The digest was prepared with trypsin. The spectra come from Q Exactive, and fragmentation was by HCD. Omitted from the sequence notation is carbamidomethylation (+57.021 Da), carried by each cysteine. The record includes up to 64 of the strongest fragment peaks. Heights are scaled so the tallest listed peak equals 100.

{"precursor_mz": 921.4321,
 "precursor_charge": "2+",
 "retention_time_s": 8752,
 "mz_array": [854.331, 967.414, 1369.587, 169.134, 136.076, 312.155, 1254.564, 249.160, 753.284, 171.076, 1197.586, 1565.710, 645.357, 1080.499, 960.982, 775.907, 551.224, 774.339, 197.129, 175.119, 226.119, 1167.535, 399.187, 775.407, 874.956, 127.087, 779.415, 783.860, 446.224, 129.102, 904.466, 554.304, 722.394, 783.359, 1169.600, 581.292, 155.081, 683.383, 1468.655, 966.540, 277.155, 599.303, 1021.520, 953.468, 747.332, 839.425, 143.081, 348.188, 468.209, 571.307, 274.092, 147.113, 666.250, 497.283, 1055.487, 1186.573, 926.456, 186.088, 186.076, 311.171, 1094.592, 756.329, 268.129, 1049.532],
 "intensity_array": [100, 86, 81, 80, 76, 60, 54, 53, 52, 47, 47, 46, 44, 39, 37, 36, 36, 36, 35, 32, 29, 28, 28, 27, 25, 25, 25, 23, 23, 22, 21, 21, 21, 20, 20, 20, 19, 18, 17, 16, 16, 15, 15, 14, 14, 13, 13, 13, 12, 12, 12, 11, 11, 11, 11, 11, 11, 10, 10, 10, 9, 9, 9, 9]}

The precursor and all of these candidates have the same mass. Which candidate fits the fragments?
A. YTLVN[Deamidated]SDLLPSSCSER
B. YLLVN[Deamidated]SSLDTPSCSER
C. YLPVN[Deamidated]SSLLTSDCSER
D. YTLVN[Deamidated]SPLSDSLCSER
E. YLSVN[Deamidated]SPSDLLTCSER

Answer: C
In terms of matched b and y ions, the counts are 3 for A, 5 for B, 14 for C, 2 for D and 6 for E.

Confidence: firm, 99%
Identified fragments:
ion	m/z
y7	854.331
y8	967.414
y12	1369.587
int PV-CO	169.134
imm(Y)	136.076
int PVN[Deamidated]	312.155
y11	1254.564
a2	249.160
y6	753.284
y14	1565.710
y9	1080.499
y4	551.224
int PV	197.129
y1	175.119
y10	1167.535
int PVN[Deamidated]S	399.187
y14²⁺ M+1	783.860
y14²⁺	783.359
y13	1468.655
b2	277.155
int PVN[Deamidated]SSL	599.303
y5	666.250